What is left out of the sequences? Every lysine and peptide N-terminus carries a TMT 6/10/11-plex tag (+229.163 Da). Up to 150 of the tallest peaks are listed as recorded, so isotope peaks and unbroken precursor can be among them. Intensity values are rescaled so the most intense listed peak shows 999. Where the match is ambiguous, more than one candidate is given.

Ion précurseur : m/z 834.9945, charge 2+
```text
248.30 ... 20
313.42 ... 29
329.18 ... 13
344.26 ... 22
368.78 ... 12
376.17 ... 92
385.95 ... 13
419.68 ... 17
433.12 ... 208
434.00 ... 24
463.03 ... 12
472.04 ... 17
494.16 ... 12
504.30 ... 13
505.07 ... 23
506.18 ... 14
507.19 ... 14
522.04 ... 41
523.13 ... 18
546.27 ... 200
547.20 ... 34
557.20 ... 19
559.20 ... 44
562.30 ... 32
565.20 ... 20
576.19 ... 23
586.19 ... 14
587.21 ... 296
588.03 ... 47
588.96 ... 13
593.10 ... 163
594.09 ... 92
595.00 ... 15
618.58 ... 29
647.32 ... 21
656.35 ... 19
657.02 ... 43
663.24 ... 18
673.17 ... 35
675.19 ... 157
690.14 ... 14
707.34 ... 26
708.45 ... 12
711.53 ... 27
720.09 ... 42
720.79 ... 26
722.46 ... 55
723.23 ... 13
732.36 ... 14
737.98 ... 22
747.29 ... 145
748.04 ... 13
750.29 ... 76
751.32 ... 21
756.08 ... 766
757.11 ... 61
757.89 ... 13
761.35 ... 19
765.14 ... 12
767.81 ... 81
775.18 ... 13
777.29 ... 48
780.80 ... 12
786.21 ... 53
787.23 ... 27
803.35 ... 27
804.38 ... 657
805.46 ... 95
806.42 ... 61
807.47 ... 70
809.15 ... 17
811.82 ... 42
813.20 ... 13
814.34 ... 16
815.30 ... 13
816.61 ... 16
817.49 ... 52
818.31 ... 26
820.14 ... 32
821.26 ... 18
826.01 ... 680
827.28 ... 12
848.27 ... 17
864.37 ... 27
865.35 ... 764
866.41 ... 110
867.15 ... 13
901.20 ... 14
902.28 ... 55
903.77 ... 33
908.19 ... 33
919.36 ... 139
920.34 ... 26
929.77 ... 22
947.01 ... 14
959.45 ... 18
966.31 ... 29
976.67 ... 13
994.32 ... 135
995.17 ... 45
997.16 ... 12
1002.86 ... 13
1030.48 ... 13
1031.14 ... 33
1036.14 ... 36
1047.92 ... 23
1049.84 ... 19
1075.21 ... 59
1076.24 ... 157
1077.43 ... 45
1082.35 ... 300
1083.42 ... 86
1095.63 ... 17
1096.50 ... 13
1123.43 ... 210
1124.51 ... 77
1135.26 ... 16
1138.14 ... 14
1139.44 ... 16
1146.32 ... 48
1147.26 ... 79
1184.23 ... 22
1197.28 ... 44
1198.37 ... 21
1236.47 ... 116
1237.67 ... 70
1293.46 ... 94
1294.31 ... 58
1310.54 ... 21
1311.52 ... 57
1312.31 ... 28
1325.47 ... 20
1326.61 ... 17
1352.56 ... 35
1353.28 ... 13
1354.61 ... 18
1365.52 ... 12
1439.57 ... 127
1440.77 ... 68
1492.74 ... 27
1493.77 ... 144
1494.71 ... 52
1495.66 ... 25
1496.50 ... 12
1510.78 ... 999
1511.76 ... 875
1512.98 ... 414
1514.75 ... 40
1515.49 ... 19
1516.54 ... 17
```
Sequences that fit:
1. KYDEELGK, 0.99
Modified residues: only the fixed ones | Precursor neutral mass: 1667.974 Da | Residues whose order the peaks leave open: none
Matched peaks: b(3) at 865.35, precursor-H2O(2+) at 826.01, y(5) at 804.38, y(7) at 1082.35, b(1) at 587.21, b(5) at 1123.43, y(2) at 433.12, y(3) at 546.27, y(4) at 675.19, y(6) at 919.36, b(4) at 994.32, b(6) at 1236.47, b(3) 13C at 866.41, y(5) 13C at 805.46, b(7) at 1293.46, y(1) at 376.17, y(7) 13C at 1083.42, b(5) 13C at 1124.51, b(2) at 750.29, b(6) 13C at 1237.67, b(7) 13C at 1294.31, y(6)-NH3 at 902.28, a(2) at 722.46, y(5)-H2O at 786.21, b(1) 13C at 588.03, b(4) 13C at 995.17, a(1) at 559.20, y(3) 13C at 547.20, y(6) 13C at 920.34, y(2) 13C at 434.00, b(2) 13C at 751.32

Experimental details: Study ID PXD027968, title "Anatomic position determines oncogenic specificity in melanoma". The sample was prepared from Homo sapiens. Recorded for this sample: strain: WM3918; material: melanoma cells; genotype: CRKL overexpression; extract: anti-V5 immunoprecipitation; multiplexed groups: V5-tagged CRKL bait (6 replicates) and untagged CRKL control (5 replicates). The proteins underwent trypsin digestion. Note that the data were acquired on Orbitrap Fusion Lumos with CID fragmentation. The fragment scans are low resolution (about ±0.5 m/z).